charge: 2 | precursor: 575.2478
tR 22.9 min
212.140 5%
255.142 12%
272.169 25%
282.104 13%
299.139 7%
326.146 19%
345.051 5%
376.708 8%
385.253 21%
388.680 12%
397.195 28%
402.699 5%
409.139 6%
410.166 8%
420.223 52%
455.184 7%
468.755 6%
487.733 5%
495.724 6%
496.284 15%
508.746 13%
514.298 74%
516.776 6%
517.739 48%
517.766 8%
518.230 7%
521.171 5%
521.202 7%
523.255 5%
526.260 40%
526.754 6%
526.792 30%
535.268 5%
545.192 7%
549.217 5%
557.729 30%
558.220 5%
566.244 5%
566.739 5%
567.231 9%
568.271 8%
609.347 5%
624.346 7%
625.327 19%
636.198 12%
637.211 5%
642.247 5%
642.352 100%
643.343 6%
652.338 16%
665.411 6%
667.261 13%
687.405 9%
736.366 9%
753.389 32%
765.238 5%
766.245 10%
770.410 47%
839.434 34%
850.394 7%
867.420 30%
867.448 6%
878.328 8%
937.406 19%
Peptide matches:
- DPS(ph)QQELPR (99%)
PTMs: phosphorylation on S3
Elemental formula: C44H73N14O20P
Mass error: -4.6 ppm
Explained intensity: 56%
Taxon: Homo sapiens
Observed mass: 1148.481 Da
Order not shown by the fragments: D1-P2, P8-R9
Interpreted peaks: [(255.142, "y2-17"), (272.169, "y2"), (282.104, "b3-98"), (385.253, "y3"), (410.166, "b4-98"), (420.223, "y7-98^2"), (496.284, "y4-18"), (514.298, "y4"), (521.171, "PS(ph)QQ internal"), (526.260, "p-98^2"), (566.244, "p-18^2"), (624.346, "y5-18"), (625.327, "y5-17"), (636.198, "b5"), (642.352, "y5"), (667.261, "b6-98"), (753.389, "y6-17"), (765.238, "b6"), (770.410, "y6"), (839.434, "y7-98"), (878.328, "b7"), (937.406, "y7")]

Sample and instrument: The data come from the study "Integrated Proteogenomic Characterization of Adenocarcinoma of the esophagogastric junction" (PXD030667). Species sampled: Homo sapiens. The digesting enzyme was trypsin. Measured on autoflex.